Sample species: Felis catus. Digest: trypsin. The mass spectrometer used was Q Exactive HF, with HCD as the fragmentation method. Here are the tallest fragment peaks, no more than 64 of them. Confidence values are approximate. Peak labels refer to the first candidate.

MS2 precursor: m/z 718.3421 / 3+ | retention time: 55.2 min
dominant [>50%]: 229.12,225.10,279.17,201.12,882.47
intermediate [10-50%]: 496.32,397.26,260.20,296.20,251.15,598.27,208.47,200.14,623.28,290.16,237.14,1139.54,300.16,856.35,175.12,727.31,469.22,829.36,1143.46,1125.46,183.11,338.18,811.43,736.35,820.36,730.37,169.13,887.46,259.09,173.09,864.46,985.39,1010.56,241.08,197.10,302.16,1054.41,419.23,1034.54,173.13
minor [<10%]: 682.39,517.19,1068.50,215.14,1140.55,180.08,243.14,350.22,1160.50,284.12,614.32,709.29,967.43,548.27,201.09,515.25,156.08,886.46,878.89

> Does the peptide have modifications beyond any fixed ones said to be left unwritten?
Modifications to report: none.

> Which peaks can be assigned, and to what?
y2 (260.20), y3 (397.26), y4 (496.32), y6 (682.39), y7 (811.43), y8 (882.47), y9 (1010.56), b2 (225.10), b3 (338.18), b4 (469.22), b5 (598.27), b6 (727.31), b7 (856.35), b8 (985.39), b10 (1143.46), b15 2+ (829.36), b16 2+ (878.89), y8-H2O (864.46), b6-H2O (709.29), b9-H2O (1054.41), b10-H2O (1125.46), a2 (197.10), internal AE-CO (173.09), internal SL-CO (173.13), internal SL-H2O (183.11), internal AK (200.14), internal AE (201.09), internal SL (201.12), internal VH (237.14), internal EE-H2O (241.08), internal HI (251.15), internal EE (259.09), internal VHI (350.22)

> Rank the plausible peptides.
HSLMEEEESAKAEADVHIK (confidence 0.99)

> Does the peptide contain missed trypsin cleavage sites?
1 found, after K11.

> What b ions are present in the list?
b2, b3, b4, b5, b6, b7, b8, b10, b15 and b16.

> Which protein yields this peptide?
Microtubule associated protein 1B (MAP1B, A0ABI7Y8G7), residues 969 to 987.